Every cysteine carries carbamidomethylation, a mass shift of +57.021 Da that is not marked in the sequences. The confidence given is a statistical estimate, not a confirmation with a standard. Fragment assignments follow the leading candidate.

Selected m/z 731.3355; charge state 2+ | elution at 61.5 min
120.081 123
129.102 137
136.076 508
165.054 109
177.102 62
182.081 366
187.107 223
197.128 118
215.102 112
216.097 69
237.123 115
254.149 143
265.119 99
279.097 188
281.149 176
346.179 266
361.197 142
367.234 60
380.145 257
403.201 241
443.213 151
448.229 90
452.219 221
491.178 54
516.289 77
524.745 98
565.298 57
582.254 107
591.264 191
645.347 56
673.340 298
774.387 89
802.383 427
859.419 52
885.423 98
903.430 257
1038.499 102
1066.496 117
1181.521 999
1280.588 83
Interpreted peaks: 182.081 = y1 +Y, 281.149 = y2 +V, 361.197 = b3 +GFR, 448.229 = b4 +S, 673.340 = b6 +PQ, 802.383 = b7 +E, 903.430 = b8 +T, 452.219 = b8^2, 1066.496 = b9 +Y, 1181.521 = b10 +D, 591.264 = b10^2, 1280.588 = b11 +V, 885.423 = b8-18, 443.213 = b8-18^2, 524.745 = b9-18^2, 582.254 = b10-18^2, 177.102 = a2, 645.347 = a6, 774.387 = a7, 1038.499 = a9, 187.107 = int(DV-28), 215.102 = int(DV), 237.123 = int(TY-28), 265.119 = int(TY), 279.097 = int(YD), 380.145 = int(TYD), 120.081 = imm(F), 136.076 = imm(Y)
Peptide matches:
1. GFRSPQETYDVY	99%
Modified residues: none
Chemical formula: C66H92N16O22
Error: -0.5 ppm
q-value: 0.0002
Protein: Versican core protein (VCAN, P13611)
Residues: 231-242
Species: Homo sapiens
Neutral mass: 1460.656 Da
Order not fixed by the main ion series: G1-R3, P5-Q6

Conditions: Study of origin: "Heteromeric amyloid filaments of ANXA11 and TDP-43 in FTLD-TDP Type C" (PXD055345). Biological source: Homo sapiens. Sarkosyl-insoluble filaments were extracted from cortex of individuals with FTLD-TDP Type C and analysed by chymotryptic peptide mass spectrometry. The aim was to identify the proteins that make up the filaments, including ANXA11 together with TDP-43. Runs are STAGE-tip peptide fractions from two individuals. Conditions of this sample: material: prefrontal cortex, sarkosyl-insoluble filament extract; clinical group: FTLD-TDP type C; extract: sarkosyl-insoluble, chymotrypsin digest; fraction: 2. Protease: chymotrypsin. Peptides were fragmented with HCD and the spectra were recorded on Q Exactive Plus.